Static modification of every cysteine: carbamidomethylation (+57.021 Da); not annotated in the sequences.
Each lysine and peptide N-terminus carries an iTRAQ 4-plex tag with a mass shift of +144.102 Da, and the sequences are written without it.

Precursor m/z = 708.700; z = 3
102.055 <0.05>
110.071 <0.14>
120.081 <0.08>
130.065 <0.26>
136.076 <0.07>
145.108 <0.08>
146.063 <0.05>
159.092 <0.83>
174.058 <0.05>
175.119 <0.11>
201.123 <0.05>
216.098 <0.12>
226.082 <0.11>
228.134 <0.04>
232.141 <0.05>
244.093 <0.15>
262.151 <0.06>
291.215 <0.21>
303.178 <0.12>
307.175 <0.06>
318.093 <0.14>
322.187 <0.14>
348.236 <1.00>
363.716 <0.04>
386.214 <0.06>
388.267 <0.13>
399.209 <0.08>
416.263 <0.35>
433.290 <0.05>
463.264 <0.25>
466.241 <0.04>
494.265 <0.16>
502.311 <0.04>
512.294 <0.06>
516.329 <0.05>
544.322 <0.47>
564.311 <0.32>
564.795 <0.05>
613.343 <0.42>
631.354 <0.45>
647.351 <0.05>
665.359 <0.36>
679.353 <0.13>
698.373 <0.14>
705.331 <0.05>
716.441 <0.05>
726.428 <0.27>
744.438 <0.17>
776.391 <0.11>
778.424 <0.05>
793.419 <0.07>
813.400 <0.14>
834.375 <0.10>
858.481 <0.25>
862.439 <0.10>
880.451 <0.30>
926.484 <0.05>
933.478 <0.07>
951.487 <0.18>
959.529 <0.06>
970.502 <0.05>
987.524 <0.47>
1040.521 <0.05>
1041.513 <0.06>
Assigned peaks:
mz,ion
291.215,y1
348.236,y2
463.264,y3
564.311,y4
665.359,y5
793.419,y6
880.451,y7
951.487,y8
232.141,b1
303.178,b2
416.263,b3
544.322,b4
631.354,b5
744.438,b6
858.481,b7
987.524,b8
647.351,y5-H2O
776.391,y6-NH3
862.439,y7-H2O
933.478,y8-H2O
613.343,b5-H2O
726.428,b6-H2O
970.502,b8-NH3
388.267,a3
516.329,a4
716.441,a6
959.529,a8
201.123,int. SI
216.098,int. QS
226.082,int. NE-H2O
228.134,int. IN
244.093,int. NE
102.055,imm. E
159.092,imm. W
145.108,intact tag
Best match: SALQSINEWASQTTDGK
Estimated probability: 0.99
Next best: -
Modified residues: only the fixed ones | Chemical formula: C85[13C]6H146N24[15N]2O32 | Theoretical neutral mass: 2123.0738 Da | Cleavages seen: 16 of 16 | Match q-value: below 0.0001 | Order not fixed by the main ion series: none

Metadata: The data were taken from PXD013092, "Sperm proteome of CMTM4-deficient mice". The sample comes from Mus musculus. Recorded for this sample: material: sperm; itraq mix: Cmtm4 knockout and wild type. Protein cleavage by trypsin. The instrument used was Q Exactive.